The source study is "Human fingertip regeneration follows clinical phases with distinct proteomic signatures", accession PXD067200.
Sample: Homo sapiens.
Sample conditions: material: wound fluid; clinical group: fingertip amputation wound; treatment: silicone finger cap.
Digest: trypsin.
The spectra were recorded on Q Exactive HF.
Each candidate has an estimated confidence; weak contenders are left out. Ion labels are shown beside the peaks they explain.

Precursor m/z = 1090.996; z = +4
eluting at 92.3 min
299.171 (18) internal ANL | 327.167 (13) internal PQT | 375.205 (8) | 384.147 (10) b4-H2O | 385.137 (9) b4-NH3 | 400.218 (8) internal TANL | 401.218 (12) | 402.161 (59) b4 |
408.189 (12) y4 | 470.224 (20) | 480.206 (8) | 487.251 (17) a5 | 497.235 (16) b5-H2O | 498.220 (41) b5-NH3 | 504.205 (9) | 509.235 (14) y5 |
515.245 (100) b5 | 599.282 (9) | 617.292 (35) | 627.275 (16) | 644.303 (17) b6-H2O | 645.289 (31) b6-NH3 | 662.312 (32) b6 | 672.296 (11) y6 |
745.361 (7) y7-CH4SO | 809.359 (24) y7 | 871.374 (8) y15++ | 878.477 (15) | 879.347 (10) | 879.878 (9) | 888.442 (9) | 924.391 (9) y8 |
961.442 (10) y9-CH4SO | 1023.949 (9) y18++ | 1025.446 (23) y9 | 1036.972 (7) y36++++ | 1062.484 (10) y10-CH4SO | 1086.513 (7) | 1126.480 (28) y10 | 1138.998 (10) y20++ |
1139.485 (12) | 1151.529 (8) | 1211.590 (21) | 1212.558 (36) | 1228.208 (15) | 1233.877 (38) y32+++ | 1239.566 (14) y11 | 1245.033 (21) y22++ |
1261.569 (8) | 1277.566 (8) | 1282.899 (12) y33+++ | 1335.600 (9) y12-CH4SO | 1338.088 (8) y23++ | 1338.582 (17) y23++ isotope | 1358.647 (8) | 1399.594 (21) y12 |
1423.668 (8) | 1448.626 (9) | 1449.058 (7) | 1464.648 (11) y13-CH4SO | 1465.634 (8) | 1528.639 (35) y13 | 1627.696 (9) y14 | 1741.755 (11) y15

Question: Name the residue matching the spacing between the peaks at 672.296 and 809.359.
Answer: The gap is 137.063, which matches histidine (H), residue mass 137.059.

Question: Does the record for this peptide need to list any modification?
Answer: Yes, namely oxidation on M15, carbamidomethylation on C27 and oxidation on M37.

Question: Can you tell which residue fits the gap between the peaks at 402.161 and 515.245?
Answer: Between the peaks lies a gap of 113.084, matching leucine or isoleucine (L/I), for which the residue mass is 113.084.

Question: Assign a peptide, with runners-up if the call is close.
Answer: DTANLFPQTSLTLHM(ox)WPDTEGTFNVEC(cam)LTTDHYTGGM(ox)K
Conf.: almost certain
Not ruled out: -